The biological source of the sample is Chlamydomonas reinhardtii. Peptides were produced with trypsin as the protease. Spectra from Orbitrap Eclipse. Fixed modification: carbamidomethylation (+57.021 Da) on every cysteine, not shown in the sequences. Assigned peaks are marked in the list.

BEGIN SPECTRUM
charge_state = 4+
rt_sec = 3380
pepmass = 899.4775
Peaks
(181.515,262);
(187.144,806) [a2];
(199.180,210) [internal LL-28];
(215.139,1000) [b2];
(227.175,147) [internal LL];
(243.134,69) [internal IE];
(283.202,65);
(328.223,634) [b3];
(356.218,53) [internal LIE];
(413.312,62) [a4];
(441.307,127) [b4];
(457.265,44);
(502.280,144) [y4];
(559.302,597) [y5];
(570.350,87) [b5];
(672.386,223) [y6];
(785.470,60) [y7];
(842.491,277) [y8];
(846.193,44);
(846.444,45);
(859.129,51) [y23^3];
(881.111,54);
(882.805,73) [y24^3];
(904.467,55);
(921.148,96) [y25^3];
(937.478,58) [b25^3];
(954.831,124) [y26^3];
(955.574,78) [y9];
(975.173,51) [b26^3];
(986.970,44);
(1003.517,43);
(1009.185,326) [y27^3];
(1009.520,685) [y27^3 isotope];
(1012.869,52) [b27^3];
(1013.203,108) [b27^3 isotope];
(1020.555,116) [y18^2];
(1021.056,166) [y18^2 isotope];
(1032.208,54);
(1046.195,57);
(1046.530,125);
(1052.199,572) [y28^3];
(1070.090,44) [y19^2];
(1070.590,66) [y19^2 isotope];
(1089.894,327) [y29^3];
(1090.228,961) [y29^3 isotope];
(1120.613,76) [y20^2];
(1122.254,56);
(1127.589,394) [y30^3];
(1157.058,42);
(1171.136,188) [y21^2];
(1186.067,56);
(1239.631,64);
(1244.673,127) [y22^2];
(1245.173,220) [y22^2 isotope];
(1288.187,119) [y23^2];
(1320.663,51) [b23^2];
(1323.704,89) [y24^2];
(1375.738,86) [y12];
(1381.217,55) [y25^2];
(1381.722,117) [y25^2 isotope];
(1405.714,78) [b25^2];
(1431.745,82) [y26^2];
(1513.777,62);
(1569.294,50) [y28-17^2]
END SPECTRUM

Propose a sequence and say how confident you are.
TLLIEYTDASFTTVKPRPADEQYLGLLGPVMR - confident

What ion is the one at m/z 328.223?
m/z 328.223 is b3: the first 3 residues (TLL), charge 1+.